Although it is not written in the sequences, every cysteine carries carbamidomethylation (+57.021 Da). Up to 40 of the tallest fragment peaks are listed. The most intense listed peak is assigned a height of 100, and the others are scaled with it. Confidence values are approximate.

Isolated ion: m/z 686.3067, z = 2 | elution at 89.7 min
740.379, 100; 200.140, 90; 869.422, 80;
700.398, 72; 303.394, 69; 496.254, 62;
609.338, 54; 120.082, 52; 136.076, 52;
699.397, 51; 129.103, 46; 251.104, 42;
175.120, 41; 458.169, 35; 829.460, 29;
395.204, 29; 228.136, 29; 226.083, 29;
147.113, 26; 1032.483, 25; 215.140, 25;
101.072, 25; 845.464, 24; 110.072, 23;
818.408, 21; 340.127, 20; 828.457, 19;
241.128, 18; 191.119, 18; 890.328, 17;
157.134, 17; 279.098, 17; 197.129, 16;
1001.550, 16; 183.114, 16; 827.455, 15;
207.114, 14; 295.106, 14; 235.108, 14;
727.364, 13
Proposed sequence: D[Dehydrated]AGNYEMITGYR [85%] or anything else [15%]
Chemical formula: C59H86N16O20S
Mass error: +4.6 ppm
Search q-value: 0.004
Protein: Glutamate dehydrogenase, mitochondrial (Gdh, P54385)
Protein positions: 116-127
Order taken from the database: D1-G3, G10-Y11
Interpreted peaks:
740.379, 100 y6; 200.140, 90 unassigned; 869.422, 80 y7;
700.398, 72 unassigned; 303.394, 69 unassigned; 496.254, 62 y4;
609.338, 54 y5; 120.082, 52 unassigned; 136.076, 52 immonium Y;
699.397, 51 unassigned; 129.103, 46 unassigned; 251.104, 42 unassigned;
175.120, 41 y1; 458.169, 35 unassigned; 829.460, 29 unassigned;
395.204, 29 y3; 228.136, 29 unassigned; 226.083, 29 b3;
147.113, 26 unassigned; 1032.483, 25 y8; 215.140, 25 unassigned;
101.072, 25 unassigned; 845.464, 24 unassigned; 110.072, 23 unassigned;
818.408, 21 unassigned; 340.127, 20 b4; 828.457, 19 unassigned;
241.128, 18 unassigned; 191.119, 18 unassigned; 890.328, 17 unassigned;
157.134, 17 unassigned; 279.098, 17 unassigned; 197.129, 16 unassigned;
1001.550, 16 unassigned; 183.114, 16 unassigned; 827.455, 15 unassigned;
207.114, 14 unassigned; 295.106, 14 unassigned; 235.108, 14 unassigned;
727.364, 13 unassigned

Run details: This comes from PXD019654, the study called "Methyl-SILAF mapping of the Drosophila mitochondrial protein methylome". The origin of the sample is Drosophila melanogaster. The protein sample was treated with trypsin for digestion. Note that fragmentation was by HCD.